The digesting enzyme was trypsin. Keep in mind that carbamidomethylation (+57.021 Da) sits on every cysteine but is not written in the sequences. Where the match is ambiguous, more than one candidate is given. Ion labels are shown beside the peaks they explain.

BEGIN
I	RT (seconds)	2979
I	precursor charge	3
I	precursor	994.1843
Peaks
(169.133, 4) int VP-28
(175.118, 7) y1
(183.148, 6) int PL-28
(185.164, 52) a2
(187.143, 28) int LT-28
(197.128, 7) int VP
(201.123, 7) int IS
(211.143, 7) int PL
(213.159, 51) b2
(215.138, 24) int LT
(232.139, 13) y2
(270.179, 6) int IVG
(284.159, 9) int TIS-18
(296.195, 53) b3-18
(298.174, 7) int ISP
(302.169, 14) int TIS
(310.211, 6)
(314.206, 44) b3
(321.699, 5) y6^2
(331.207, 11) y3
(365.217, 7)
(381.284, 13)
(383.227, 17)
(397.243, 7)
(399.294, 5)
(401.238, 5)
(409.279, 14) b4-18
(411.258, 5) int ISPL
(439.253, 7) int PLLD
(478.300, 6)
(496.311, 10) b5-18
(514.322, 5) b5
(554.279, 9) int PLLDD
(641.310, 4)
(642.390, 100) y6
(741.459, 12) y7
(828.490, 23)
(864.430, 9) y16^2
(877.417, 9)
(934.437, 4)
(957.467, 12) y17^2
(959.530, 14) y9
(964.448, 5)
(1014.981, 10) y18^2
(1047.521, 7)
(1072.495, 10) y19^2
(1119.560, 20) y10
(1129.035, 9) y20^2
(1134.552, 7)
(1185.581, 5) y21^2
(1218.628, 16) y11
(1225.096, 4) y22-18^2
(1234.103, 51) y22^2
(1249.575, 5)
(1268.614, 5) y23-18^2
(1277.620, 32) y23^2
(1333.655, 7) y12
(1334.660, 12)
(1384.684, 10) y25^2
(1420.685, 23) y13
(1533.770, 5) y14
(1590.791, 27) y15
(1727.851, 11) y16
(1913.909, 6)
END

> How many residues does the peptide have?
The peptide has 27 residues.

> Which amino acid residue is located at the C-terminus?
R = arginine.

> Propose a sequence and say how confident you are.
VLTISPLLDDWHGISDVCM[Oxidation]AVPTIVGR
How sure: almost certain